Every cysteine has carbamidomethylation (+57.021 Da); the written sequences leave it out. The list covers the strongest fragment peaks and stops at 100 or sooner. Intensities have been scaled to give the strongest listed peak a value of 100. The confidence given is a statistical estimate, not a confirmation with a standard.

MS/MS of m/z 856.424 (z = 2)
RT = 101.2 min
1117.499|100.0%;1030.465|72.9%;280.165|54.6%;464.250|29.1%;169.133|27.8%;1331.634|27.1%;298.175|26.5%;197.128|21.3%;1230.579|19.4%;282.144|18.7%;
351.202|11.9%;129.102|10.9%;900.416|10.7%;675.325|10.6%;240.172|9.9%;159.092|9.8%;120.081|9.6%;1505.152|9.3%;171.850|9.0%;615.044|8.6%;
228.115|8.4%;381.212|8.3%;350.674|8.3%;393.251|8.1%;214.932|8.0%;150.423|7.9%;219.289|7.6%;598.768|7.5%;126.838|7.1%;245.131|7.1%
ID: [+42.0106]-AAPVTISPEEEEELR
Probability: 0.90
Mods: acetylation on the N-terminus
Formula: C73H118N18O29
Calculated mass: 1710.8312 Da
Explained intensity: 72%
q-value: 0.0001
Source protein: Lymphocyte cytosolic protein 1 (L-plastin) (LCP1, A0A671TQQ4)
Organism: Sparus aurata
Precursor neutral mass: 1710.833 Da
Interpreted peaks:
mz,ion
169.133,internal PV-CO
197.128,internal PV
280.165,internal PVT-H2O
282.144,b3
298.175,internal PVT
381.212,b4
464.250,b5-H2O
675.325,y5
1030.465,y8
1117.499,y9
1230.579,y10
1331.634,y11

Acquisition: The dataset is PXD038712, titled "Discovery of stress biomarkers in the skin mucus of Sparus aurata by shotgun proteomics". The sample originates from Sparus aurata. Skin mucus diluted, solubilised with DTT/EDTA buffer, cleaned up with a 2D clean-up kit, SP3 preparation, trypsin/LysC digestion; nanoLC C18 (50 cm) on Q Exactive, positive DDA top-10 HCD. Recorded for this sample: material: skin mucus; treatment: hypoxia. The proteins underwent trypsin digestion. The experiment used Q Exactive as its mass spectrometer.